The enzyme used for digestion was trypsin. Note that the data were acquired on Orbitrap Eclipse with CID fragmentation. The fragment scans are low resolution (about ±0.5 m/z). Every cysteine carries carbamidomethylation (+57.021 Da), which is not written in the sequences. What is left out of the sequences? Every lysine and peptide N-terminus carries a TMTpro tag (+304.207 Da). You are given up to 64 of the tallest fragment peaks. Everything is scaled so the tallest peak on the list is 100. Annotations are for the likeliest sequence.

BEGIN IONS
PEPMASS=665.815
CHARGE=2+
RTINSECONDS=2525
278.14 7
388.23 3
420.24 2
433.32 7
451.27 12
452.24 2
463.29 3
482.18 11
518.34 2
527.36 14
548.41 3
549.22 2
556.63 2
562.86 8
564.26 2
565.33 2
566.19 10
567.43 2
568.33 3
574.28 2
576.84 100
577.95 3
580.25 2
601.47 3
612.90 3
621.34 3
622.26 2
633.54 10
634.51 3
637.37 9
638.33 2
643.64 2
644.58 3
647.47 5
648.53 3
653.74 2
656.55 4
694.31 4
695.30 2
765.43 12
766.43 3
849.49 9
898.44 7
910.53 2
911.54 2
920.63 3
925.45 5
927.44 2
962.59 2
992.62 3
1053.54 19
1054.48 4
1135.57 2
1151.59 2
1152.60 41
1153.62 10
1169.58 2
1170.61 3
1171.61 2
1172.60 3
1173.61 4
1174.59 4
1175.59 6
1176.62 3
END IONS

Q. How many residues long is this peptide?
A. Residue count: 8.

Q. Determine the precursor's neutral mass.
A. Evaluating 2 × (m/z − 1.00728) gives 1329.615 Da.

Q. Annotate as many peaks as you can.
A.
mz,ion
278.14,y2+
388.23,y3-H2O+
433.32,b1+
566.19,y4+
637.37,b3+
638.33,b3+ M+1
694.31,y5+
695.30,y5+ M+1
765.43,b4+
766.43,b4+ M+1
898.44,y7+
925.45,b5+
1053.54,b6+
1054.48,b6+ M+1
1135.57,b7-NH3+
1152.60,b7+
1153.62,b7+ M+1

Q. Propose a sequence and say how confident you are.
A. QGFQCQVC, 99%